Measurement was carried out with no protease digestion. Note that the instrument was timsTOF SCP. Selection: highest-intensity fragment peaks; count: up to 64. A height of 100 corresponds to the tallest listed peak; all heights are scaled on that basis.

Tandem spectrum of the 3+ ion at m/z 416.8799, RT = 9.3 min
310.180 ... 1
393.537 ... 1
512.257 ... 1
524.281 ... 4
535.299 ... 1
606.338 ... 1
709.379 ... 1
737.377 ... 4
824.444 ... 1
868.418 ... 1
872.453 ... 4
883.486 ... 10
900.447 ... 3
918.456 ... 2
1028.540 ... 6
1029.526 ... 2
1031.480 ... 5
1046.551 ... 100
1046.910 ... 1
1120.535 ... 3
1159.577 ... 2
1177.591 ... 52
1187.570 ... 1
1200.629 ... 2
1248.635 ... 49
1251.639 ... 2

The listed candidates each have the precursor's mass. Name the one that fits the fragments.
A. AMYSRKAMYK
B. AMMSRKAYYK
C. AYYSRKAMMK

AMYSRKAMYK, choice A. Matched b and y ions by option: 6 for A, 3 for B and 1 for C.

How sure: 99%
Peak annotations: 310.180: y2; 512.257: y4; 535.299: internal YSRK; 709.379: a6; 737.377: b6; 883.486: y7; 1028.540: y8-H2O; 1029.526: y8-NH3; 1046.551: y8; 1159.577: y9-H2O; 1177.591: y9; 1248.635: prec